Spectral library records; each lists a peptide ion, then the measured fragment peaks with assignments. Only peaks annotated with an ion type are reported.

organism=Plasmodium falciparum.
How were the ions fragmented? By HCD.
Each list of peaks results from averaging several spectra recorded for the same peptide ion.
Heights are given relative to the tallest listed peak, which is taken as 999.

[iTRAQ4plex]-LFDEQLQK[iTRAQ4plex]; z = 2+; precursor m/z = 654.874
145.109 732 tag ion
230.198 169 a1
242.150 44 internal QL
258.193 222 b1
263.103 39 internal FD
274.188 19 y1-NH3
291.215 999 y1
392.145 32 internal FDE
401.264 167 y2-H2O
402.247 316 y2-NH3
405.261 53 b2
419.274 248 y2
486.219 26 internal DEQL
520.290 579 b3
532.358 295 y3
621.338 54 a4
643.391 119 y4-NH3
645.866 40 parent-H2O++
646.363 78 parent-NH3++
649.332 180 b4
660.418 101 y4
749.395 40 a5
771.450 65 y5-H2O
777.387 214 b5
789.460 203 y5
887.464 18 y6-NH3
890.474 57 b6
904.487 143 y6
1018.533 26 b7
1051.555 172 y7
Estimated confidence: very strong

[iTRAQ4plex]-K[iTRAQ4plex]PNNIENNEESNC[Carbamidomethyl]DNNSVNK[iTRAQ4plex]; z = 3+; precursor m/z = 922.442
102.055 83 imm E
133.043 91 imm C(cam)
145.109 293 tag ion
184.072 167 internal SN-H2O
202.083 110 internal SN
216.099 125 internal EN-CO
226.083 141 internal EN-H2O
229.094 343 internal NN
230.078 177 internal DN
244.094 173 internal EN
291.216 842 y1
326.147 90 internal PNN
344.121 90 internal DNN
371.727 573 b4++
388.233 184 y2-NH3
405.259 999 y2
417.306 379 b1
428.269 285 b5++
492.791 327 b6++
504.328 317 y3
549.813 281 b7++
591.361 417 y4
598.322 118 b8-NH3++
606.834 298 b8++
662.843 146 b9-NH3++
671.356 296 b9++
705.403 195 y5
735.877 119 b10++
736.374 159 b10++ isotope
742.446 350 b4
819.451 188 y6
855.531 234 b5
917.443 121 y7-NH3
934.473 204 y7
984.574 227 b6
1094.503 157 y8
1098.620 105 b7
1295.578 116 y10
1296.573 129 y10 isotope
Estimated confidence: very strong

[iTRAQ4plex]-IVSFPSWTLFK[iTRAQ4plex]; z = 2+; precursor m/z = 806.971
145.108 764 tag ion
157.097 168 internal PS-CO
159.092 178 imm W
167.081 47 internal PS-H2O
185.092 111 internal PS
215.139 62 internal TL
230.198 281 a1
258.194 561 b1
291.215 999 y1
329.267 50 a2
353.161 79 internal PSW-H2O
357.262 321 b2
371.172 61 internal PSW
416.299 76 a3
426.284 831 b3-H2O
438.284 869 y2
444.295 493 b3
472.220 111 internal PSWT
551.368 428 y3
563.367 188 a4
573.352 456 b4-H2O
585.304 63 internal PSWTL
591.363 138 b4
652.417 374 y4
732.371 56 internal PSWTLF
838.496 157 y5
925.528 125 y6
1004.570 79 y7-H2O
1022.581 858 y7
1169.649 119 y8
1256.681 159 y9
1355.749 120 y10
Estimated confidence: very strong

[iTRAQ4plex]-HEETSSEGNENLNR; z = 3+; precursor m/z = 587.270
102.055 500 imm E
110.072 332 imm H
145.109 252 tag ion
171.077 116 internal TS-H2O
175.120 402 y1
189.088 144 internal TS
199.072 200 internal SE-H2O
217.083 212 internal SE
226.083 107 internal NE-H2O
244.094 131 internal NE
270.631 278 b3++
272.137 228 y2-NH3
274.104 114 internal SEG
282.169 267 b1
289.163 456 y2
312.150 283 b4-H2O++
321.155 285 b4++
355.666 299 b5-H2O++
399.183 131 b6-H2O++
402.247 452 y3
411.212 306 b2
499.263 185 y4-NH3
516.291 999 y4
540.256 601 b3
623.294 531 b4-H2O
627.324 218 y5-H2O
628.313 111 y5-NH3
641.304 278 b4
645.333 631 y5
666.300 105 y12-H2O++
710.325 397 b5-H2O
728.336 187 b5
742.351 116 y6-NH3
759.377 362 y6
797.359 355 b6-H2O
799.371 434 y7-NH3
815.368 104 b6
816.398 930 y7
927.425 106 y8-H2O
928.420 189 y8-NH3
945.440 212 y8
1001.433 140 b8
1032.475 125 y9
Estimated confidence: very strong

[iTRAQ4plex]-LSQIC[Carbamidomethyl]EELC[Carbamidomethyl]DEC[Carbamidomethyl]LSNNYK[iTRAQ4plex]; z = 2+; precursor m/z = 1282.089
136.076 244 imm Y
145.109 466 tag ion
216.099 117 internal SQ
229.094 150 internal NN
230.199 122 a1
245.078 52 internal DE
258.194 195 b1
291.216 748 y1
345.226 135 b2
405.108 64 internal C[Carbamidomethyl]DE
419.125 70 internal C[Carbamidomethyl]EE
445.292 263 a3
454.280 312 y2
455.276 267 b3-H2O
473.286 999 b3
558.375 152 a4
568.322 207 y3
586.370 430 b4
682.366 197 y4
718.406 63 a5
746.399 150 b5
752.372 60 y5-NH3
769.399 322 y5
875.444 212 b6
882.479 113 y6
1004.487 238 b7
1042.513 112 y7
1117.573 89 b8
1154.532 49 y8-NH3
1171.555 113 y8
1286.586 44 y9
Estimated confidence: very strong